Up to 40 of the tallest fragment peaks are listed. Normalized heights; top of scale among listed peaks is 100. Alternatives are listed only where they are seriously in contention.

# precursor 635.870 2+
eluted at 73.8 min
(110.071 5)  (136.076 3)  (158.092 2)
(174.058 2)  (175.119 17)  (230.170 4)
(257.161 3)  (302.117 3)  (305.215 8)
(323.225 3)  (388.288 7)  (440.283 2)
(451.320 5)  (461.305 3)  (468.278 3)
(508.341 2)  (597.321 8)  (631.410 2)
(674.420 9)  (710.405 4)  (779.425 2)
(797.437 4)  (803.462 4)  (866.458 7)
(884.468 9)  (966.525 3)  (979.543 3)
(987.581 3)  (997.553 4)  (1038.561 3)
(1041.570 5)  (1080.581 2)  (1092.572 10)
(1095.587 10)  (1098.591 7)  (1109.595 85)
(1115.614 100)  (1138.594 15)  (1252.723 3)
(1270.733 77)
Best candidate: [TMTpro]-YEISSLVR, probability 0.99
Mods: a TMTpro tag on the N-terminus | Calculated mass: 1269.7253 Da | Share of listed intensity explained: 37% | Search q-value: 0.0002 | Order taken from the database: none
Fragment assignments:
(110.071 5)(unknown)  (136.076 3)(imm(Y))  (158.092 2)(y1-17)
(174.058 2)(unknown)  (175.119 17)(y1)  (230.170 4)(unknown)
(257.161 3)(y2-17)  (302.117 3)(unknown)  (305.215 8)(tag ion)
(323.225 3)(unknown)  (388.288 7)(unknown)  (440.283 2)(a1)
(451.320 5)(unknown)  (461.305 3)(unknown)  (468.278 3)(b1)
(508.341 2)(unknown)  (597.321 8)(b2)  (631.410 2)(unknown)
(674.420 9)(y6)  (710.405 4)(b3)  (779.425 2)(b4-18)
(797.437 4)(b4)  (803.462 4)(y7)  (866.458 7)(b5-18)
(884.468 9)(b5)  (966.525 3)(unknown)  (979.543 3)(b6-18)
(987.581 3)(unknown)  (997.553 4)(b6)  (1038.561 3)(unknown)
(1041.570 5)(unknown)  (1080.581 2)(unknown)  (1092.572 10)(unknown)
(1095.587 10)(unknown)  (1098.591 7)(unknown)  (1109.595 85)(unknown)
(1115.614 100)(unknown)  (1138.594 15)(unknown)  (1252.723 3)(unknown)
(1270.733 77)(precursor)

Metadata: Sample organism: Rattus norvegicus. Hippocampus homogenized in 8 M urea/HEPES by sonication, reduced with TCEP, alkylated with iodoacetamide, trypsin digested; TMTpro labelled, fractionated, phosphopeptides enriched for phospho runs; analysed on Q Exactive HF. Digest: trypsin. Note that the instrument was Q Exactive HF.